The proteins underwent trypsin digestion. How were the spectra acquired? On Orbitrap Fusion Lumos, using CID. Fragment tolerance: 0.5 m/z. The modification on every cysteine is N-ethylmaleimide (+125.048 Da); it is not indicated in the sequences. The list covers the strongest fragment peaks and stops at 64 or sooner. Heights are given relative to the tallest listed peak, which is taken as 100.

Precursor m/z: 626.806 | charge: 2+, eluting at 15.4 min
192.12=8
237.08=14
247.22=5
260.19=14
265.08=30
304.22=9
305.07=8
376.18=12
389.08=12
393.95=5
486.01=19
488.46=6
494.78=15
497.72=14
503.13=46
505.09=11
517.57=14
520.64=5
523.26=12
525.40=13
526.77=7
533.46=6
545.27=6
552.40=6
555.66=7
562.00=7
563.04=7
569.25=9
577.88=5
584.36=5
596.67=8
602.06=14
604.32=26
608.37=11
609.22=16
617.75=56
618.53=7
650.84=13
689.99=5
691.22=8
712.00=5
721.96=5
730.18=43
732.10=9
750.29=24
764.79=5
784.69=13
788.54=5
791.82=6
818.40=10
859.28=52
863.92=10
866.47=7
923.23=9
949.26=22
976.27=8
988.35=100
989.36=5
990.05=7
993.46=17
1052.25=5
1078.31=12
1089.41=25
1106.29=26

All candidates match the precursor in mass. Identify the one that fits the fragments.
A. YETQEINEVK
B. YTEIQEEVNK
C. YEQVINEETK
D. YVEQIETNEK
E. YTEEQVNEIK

E (YTEEQVNEIK). For the b and y ions, the match counts are 8 for A, 10 for B, 4 for C, 5 for D and 18 for E.

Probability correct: 99%
Peak annotations: 260.19 (y2), 389.08 (y3), 503.13 (y4), 602.06 (y5), 730.18 (y6), 859.28 (y7), 988.35 (y8), 494.78 (y8++), 1089.41 (y9), 545.27 (y9++), 265.08 (b2), 393.95 (b3), 523.26 (b4), 750.29 (b6), 993.46 (b8), 1106.29 (b9), 584.36 (y5-H2O), 376.18 (b3-H2O), 505.09 (b4-H2O), 732.10 (b6-H2O), 976.27 (b8-NH3), 237.08 (a2), 617.75 (precursor-H2O++), 989.36 (y8 M+1)